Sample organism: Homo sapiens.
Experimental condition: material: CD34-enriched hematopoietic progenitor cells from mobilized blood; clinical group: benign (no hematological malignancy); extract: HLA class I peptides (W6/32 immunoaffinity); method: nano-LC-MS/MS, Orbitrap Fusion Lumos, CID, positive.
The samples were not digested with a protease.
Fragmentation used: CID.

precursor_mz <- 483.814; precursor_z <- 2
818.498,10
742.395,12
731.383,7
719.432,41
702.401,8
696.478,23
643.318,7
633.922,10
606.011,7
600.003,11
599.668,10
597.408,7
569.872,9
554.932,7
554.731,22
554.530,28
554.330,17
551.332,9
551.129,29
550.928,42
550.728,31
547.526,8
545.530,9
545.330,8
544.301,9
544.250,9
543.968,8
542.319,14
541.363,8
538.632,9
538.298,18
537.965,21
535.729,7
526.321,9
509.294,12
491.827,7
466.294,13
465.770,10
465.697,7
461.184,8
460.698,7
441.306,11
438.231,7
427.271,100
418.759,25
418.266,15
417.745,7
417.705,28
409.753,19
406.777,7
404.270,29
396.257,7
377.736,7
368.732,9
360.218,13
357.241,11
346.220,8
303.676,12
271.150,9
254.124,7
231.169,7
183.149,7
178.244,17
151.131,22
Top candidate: NRVRPLVL, very high
Modifications: none | Share of listed intensity explained: 22% | Protein's organism: Homo sapiens
Peak labels: [(719.43, "b6-NH3"), (696.48, "y6"), (409.75, "b7-NH3^2"), (418.27, "b7^2"), (360.22, "b6-NH3^2"), (303.68, "b5-NH3^2"), (509.29, "b4-NH3"), (441.31, "y4"), (818.50, "b7-NH3"), (368.73, "b6^2"), (526.32, "b4"), (271.15, "b2"), (597.41, "y5"), (254.12, "b2-NH3"), (231.17, "y2")]